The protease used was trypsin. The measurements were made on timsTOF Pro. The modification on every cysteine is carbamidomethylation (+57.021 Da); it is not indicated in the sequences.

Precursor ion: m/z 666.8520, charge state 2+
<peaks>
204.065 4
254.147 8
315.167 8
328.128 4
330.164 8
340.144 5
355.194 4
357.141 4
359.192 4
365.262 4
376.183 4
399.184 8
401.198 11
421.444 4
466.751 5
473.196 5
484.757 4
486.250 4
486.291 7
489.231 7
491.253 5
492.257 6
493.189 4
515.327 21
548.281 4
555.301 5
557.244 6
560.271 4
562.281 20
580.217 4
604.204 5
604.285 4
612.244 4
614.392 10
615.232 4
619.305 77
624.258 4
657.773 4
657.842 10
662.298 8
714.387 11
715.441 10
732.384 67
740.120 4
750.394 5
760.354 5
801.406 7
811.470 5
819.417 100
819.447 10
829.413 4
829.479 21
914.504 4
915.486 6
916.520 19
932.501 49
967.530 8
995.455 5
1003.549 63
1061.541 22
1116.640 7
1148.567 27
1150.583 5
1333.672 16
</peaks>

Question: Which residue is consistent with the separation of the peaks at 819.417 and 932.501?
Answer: The interval measures 113.084 and matches leucine or isoleucine (L/I), residue mass 113.084.

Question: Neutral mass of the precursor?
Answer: 1331.689 Da; that is (m/z − 1.00728) times 2.

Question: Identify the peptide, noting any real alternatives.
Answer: ALSELSLGAGGETK - 0.99

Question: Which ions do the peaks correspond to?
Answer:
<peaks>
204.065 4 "unassigned"
254.147 8 "b3-H2O+"
315.167 8 "unassigned"
328.128 4 "unassigned"
330.164 8 "int(LSE)"
340.144 5 "unassigned"
355.194 4 "unassigned"
357.141 4 "unassigned"
359.192 4 "y3-H2O+"
365.262 4 "unassigned"
376.183 4 "unassigned"
399.184 8 "unassigned"
401.198 11 "b4+"
421.444 4 "unassigned"
466.751 5 "y10++"
473.196 5 "unassigned"
484.757 4 "unassigned"
486.250 4 "unassigned"
486.291 7 "unassigned"
489.231 7 "unassigned"
491.253 5 "y5+"
492.257 6 "unassigned"
493.189 4 "unassigned"
515.327 21 "unassigned"
548.281 4 "unassigned"
555.301 5 "unassigned"
557.244 6 "unassigned"
560.271 4 "unassigned"
562.281 20 "y6+"
580.217 4 "unassigned"
604.204 5 "unassigned"
604.285 4 "unassigned"
612.244 4 "unassigned"
614.392 10 "unassigned"
615.232 4 "unassigned"
619.305 77 "y7+"
624.258 4 "unassigned"
657.773 4 "unassigned"
657.842 10 "prec-H2O++"
662.298 8 "unassigned"
714.387 11 "y8-H2O+"
715.441 10 "unassigned"
732.384 67 "y8+"
740.120 4 "unassigned"
750.394 5 "unassigned"
760.354 5 "unassigned"
801.406 7 "y9-H2O+"
811.470 5 "unassigned"
819.417 100 "y9+"
819.447 10 "unassigned"
829.413 4 "unassigned"
829.479 21 "unassigned"
914.504 4 "y10-H2O+"
915.486 6 "y10-NH3+"
916.520 19 "unassigned"
932.501 49 "y10+"
967.530 8 "unassigned"
995.455 5 "unassigned"
1003.549 63 "unassigned"
1061.541 22 "y11+"
1116.640 7 "unassigned"
1148.567 27 "y12+"
1150.583 5 "unassigned"
1333.672 16 "unassigned"
</peaks>